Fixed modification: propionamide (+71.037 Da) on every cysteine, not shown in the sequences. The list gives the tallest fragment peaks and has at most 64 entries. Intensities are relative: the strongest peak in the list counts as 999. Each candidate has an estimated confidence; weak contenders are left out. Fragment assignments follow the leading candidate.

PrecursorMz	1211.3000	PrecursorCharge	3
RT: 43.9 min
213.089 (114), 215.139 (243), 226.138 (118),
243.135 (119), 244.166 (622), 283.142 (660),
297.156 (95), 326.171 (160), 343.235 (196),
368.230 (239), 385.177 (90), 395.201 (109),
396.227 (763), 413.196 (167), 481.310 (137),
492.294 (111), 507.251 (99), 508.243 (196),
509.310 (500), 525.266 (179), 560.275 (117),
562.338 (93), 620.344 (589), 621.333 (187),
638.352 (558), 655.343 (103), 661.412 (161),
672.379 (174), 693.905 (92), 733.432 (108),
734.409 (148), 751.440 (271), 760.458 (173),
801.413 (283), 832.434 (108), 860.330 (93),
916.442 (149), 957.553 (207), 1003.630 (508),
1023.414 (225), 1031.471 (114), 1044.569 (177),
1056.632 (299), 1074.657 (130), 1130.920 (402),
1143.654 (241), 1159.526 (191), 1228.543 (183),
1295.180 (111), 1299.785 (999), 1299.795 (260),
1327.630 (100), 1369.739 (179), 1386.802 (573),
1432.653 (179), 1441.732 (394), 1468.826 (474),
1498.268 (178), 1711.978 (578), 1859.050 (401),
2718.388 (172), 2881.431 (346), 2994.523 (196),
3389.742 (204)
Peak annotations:
  244.166 y(2)
  343.235 y(3)
  1003.630 y(9)
  1074.657 y(10)
  1299.785 y(12)
  1386.802 y(13)
  693.905 y(13)^2
  1711.978 y(16)
  1859.050 y(17)
  1295.180 y(23)^2
  2718.388 y(24)
  2881.431 y(25)
  2994.523 y(26)
  3389.742 y(30)
  243.135 b(2)
  525.266 b(5)
  638.352 b(6)
  751.440 b(7)
  507.251 b(5)-H2O
  508.243 b(5)-NH3
  620.344 b(6)-H2O
  621.333 b(6)-NH3
  733.432 b(7)-H2O
  734.409 b(7)-NH3
  215.139 a(2)
  213.089 internal PD
  283.142 internal PAN
  297.156 internal PQA
  326.171 internal PDI
  396.227 internal IPAN
  509.310 internal PANLI
  562.338 internal PTHLL
Proposed sequence: EIPANLIYEDDQCVVFPDISPQAPTHLLVVPK
Chance of being right: 90%
Formula: C166H259N39O50S
Theoretical neutral mass: 3630.8644 Da
Cleavages seen: 14 of 31
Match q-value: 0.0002
Observed mass: 3630.878 Da
Stretches of unproven order: E1-I2, P3-N5, D10-V15, P17-I19, P21-Q22, P24-V29, P31-K32

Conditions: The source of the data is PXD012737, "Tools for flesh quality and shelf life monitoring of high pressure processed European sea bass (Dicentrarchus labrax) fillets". The sample originates from Dicentrarchus labrax. Sample conditions: run type: pooled QC. The enzyme used for digestion was trypsin. Instrument of acquisition: TripleTOF 5600.